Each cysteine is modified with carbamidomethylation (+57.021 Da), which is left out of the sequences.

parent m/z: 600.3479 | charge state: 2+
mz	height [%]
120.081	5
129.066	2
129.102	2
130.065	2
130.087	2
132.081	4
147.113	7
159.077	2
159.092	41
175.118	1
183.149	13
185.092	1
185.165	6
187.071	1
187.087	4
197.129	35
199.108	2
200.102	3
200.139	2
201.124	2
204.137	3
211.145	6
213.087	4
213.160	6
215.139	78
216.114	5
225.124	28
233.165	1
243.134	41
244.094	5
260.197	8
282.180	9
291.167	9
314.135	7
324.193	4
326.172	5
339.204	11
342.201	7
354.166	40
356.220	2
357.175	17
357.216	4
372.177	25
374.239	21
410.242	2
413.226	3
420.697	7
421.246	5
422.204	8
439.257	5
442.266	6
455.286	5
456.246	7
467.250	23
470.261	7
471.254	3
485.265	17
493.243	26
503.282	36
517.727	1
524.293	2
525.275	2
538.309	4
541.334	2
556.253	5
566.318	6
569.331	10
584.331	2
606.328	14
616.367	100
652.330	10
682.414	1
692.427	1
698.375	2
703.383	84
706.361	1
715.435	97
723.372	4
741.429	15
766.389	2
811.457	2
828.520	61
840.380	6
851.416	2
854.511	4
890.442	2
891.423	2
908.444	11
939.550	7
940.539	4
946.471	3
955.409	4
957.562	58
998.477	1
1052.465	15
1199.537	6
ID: ELELVIENLK
Probability correct: 0.50
Could also be: ELELVIENIK - 0.50
The I/L forms fit the peaks equally well.
Observed mass: 1198.681 Da
Fragment ions (top candidate): 129.102 -> y1-H2O; 130.087 -> y1-NH3; 147.113 -> y1; 185.165 -> internal LV-CO; 213.160 -> internal LV; 215.139 -> a2; 225.124 -> b2-H2O; 243.134 -> b2; 244.094 -> internal EN; 260.197 -> y2; 324.193 -> internal ELV-H2O; 342.201 -> internal ELV; 354.166 -> b3-H2O; 356.220 -> internal LEL; 357.175 -> internal IEN; 357.216 -> y3-NH3; 372.177 -> b3; 374.239 -> y3; 455.286 -> internal LELV; 456.246 -> internal VIEN; 467.250 -> b4-H2O; 470.261 -> internal IENL; 485.265 -> b4; 503.282 -> y4; 566.318 -> b5-H2O; 584.331 -> b5; 616.367 -> y5; 715.435 -> y6; 828.520 -> y7; 939.550 -> y8-H2O; 940.539 -> y8-NH3; 957.562 -> y8

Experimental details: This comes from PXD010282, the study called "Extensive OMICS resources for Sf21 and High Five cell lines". Organisms in this study: Spodoptera frugiperda and Trichoplusia ni. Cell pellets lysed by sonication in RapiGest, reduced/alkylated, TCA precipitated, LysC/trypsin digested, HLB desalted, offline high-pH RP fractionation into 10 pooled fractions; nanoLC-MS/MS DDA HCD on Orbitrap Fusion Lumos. Conditions of this sample: strain: High Five; material: cells; extract: tryptic peptides, high pH reversed-phase prefractionated; method: MaxQuant Andromeda peak list, HCD FTMS. The protease here was trypsin. The peak lists were processed by MaxQuant, which moves fragments of known charge to their 1+ m/z.